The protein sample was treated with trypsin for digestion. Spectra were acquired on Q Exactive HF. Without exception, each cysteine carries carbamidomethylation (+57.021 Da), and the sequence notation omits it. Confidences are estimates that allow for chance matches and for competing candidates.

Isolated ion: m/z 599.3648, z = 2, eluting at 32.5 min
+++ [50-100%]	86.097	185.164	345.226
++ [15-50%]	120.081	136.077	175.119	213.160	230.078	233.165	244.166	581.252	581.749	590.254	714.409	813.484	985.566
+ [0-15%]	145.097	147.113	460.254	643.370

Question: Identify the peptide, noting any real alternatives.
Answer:
  LVTAVATAQVPK (99%)

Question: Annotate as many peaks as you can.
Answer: 147.113 (y1+); 244.166 (y2+); 643.370 (y6+); 714.409 (y7+); 813.484 (y8+); 985.566 (y10+); 213.160 (b2+); 185.164 (a2+); 86.097 (Imm-L/I)